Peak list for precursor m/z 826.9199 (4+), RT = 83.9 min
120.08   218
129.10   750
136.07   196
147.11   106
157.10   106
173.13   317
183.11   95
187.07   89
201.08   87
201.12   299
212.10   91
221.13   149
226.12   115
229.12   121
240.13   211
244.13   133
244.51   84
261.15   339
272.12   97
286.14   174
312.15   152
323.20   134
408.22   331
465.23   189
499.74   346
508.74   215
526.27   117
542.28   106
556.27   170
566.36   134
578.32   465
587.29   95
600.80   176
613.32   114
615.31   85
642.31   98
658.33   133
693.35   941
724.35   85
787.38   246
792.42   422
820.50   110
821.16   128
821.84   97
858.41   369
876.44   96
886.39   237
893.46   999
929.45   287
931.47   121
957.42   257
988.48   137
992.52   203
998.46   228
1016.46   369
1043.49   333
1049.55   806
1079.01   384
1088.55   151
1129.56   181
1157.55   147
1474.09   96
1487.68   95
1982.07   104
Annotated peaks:
147.11	y1+
261.15	y2+
408.22	y3+
578.32	y5+
693.35	y6+
792.42	y7+
893.46	y8+
992.52	y9+
1049.55	y10+
988.48	y19++
201.12	b2+
587.29	b5+
658.33	b6+
787.38	b7+
858.41	b8+
929.45	b9+
465.23	b9++
508.74	b10++
1129.56	b11+
600.80	b12++
1043.49	b20++
1079.01	b21++
129.10	y1-H2O+
244.13	y2-NH3+
876.44	y8-NH3+
183.11	b2-H2O+
312.15	b3-H2O+
998.46	b10-H2O+
499.74	b10-H2O++
556.27	b11-H2O++
173.13	a2+
157.10	internal VG
187.07	internal DA
201.08	internal EA
272.12	internal AEA
286.14	internal DAV
120.08	immonium F
Likeliest peptide: LSEKEAEAASLAEDAQQKADAVGVTVDGLFNK [99%]
Modifications: none
Monoisotopic mass: 3303.6470 Da
Precursor error: +1.0 ppm
Share of listed intensity explained: 74%
Bonds covered: 21 of 31
Precursor neutral mass: 3303.650 Da

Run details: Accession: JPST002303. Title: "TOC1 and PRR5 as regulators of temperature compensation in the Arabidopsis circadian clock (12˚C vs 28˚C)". The sample derives from Arabidopsis thaliana. The study asks how the Arabidopsis circadian clock keeps a period near 24 h across ambient temperatures, focusing on the clock proteins TOC1 and PRR5 and their temperature-dependent degradation by the E3 ligase LKP2. These proteomics runs compare plants at 12 °C and 28 °C. Digestion: trypsin. Recorded with HCD fragmentation (instrument: Orbitrap Exploris 480).